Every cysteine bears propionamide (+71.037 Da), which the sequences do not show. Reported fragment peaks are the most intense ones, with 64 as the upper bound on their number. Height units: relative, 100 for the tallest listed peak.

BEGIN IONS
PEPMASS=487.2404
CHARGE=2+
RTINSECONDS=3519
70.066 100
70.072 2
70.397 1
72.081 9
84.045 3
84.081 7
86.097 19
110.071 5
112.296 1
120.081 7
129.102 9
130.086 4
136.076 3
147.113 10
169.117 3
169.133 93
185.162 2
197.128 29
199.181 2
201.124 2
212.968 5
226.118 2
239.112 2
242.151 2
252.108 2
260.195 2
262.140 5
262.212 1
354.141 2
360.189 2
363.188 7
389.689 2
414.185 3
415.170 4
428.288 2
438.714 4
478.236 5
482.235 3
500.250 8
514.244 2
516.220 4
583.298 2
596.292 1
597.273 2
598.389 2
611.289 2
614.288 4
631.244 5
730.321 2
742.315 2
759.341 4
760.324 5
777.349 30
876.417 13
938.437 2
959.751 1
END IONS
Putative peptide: PVYNHTDK
Estimated confidence: 99%
Modifications: none
Chemical formula: C43H64N12O14
Bond coverage: 7 of 7
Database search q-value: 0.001
Observed mass: 972.466 Da
Peptide ends: one end was not made by the enzyme
Peak annotations:
mz,ion
147.113,y1
262.140,y2
363.188,y3
500.250,y4
614.288,y5
777.349,y6
876.417,y7
438.714,y7²⁺
197.128,b2
360.189,b3
611.289,b5
414.185,b7²⁺
129.102,y1-H2O
130.086,y1-NH3
482.235,y4-H2O
597.273,y5-NH3
759.341,y6-H2O
760.324,y6-NH3
169.133,a2
583.298,a5
478.236,parent-H2O²⁺
239.112,internal HT
252.108,internal NH
354.141,internal HTD
415.170,internal YNH
514.244,internal VYNH
516.220,internal YNHT
70.066,Imm-P
72.081,Imm-V
84.081,Imm-K-NH3
110.071,Imm-H
136.076,Imm-Y

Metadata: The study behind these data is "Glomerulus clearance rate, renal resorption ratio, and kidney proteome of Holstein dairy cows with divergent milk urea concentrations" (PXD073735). Sample from Bos taurus. The sample: strain: German Holstein; material: kidney cortex and medulla; medium: total mixed ration, 15% crude protein. Digestion of the proteins employed trypsin. Recorded on Q Exactive HF.